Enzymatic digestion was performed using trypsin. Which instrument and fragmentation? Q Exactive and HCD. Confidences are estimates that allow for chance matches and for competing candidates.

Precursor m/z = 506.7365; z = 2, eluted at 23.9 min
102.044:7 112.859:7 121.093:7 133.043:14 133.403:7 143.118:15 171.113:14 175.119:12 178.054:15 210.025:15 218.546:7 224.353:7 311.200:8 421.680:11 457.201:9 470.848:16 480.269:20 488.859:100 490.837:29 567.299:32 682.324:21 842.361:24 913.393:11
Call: VAC[+57.0215]DSPAHR, 0.99
Mods: carbamidomethylation on C3
Elemental formula: C40H65N15O14S
Calculated monoisotopic mass: 1011.4556 Da
Share of listed intensity explained: 45%
Backbone bonds with an ion: 6 of 8
Precursor neutral mass: 1011.458 Da
Stretches of unproven order: P6-H8
Peaks accounted for: immonium C(cam) 133.043 | a2 143.118 | b2 171.113 | y1 175.119 | y7 2+ 421.680 | y8 2+ 457.201 | y4 480.269 | y5 567.299 | y6 682.324 | y7 842.361 | y8 913.393